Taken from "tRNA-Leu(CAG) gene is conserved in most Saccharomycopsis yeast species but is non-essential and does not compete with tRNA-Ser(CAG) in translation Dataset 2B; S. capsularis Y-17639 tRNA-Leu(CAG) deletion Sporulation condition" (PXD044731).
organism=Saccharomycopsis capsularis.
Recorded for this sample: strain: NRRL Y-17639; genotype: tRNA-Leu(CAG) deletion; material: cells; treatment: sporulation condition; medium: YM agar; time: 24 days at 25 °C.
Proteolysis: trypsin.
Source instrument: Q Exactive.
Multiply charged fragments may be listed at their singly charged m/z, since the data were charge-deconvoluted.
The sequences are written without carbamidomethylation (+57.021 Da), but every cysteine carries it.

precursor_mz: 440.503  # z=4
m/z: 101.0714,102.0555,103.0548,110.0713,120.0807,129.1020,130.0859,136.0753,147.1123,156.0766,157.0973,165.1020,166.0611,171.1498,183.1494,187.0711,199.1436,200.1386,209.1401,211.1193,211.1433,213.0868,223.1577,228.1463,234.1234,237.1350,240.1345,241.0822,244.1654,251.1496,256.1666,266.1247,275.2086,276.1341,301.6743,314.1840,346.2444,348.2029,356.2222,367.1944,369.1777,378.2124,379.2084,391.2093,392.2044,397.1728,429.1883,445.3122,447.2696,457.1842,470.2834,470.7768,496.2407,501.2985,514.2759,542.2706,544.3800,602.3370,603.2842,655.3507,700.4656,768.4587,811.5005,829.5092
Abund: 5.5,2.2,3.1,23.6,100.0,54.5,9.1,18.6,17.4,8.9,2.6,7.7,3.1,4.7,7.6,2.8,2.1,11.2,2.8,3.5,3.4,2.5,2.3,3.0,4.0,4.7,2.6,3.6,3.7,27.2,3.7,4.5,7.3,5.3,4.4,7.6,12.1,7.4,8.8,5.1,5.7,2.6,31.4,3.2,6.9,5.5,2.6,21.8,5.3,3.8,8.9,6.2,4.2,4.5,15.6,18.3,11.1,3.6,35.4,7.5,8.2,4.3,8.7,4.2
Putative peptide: IHQYLFQEGVVVAKK (99%)
Calculated monoisotopic mass: 1757.9828 Da
Share of listed intensity explained: 72%
Bonds covered: 11 of 14
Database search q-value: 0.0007
Residues whose order the peaks leave open: I1-H2, F6-Q7, G9-V10
Fragment ions:
| m/z | ion |
|---|---|
| 101.0714 | Q immonium |
| 102.0555 | E immonium |
| 110.0713 | H immonium |
| 120.0807 | F immonium |
| 129.1020 | y1-H2O |
| 130.0859 | y1-NH3 |
| 136.0753 | Y immonium |
| 147.1123 | y1 |
| 157.0973 | internal-GV |
| 171.1498 | internal-VV-CO |
| 187.0711 | internal-EG |
| 199.1436 | internal-VV |
| 200.1386 | internal-AK |
| 223.1577 | y4²⁺ |
| 251.1496 | b2 |
| 256.1666 | internal-GVV |
| 266.1247 | internal-HQ |
| 275.2086 | y2 |
| 276.1341 | internal-FQ |
| 346.2444 | y3 |
| 379.2084 | b3 |
| 429.1883 | internal-HQY |
| 445.3122 | y4 |
| 470.2834 | y9-H2O²⁺ |
| 470.7768 | y9-NH3²⁺ |
| 514.2759 | a4 |
| 542.2706 | b4 |
| 544.3800 | y5 |
| 655.3507 | b5 |
| 700.4656 | y7 |
| 811.5005 | y8-H2O |
| 829.5092 | y8 |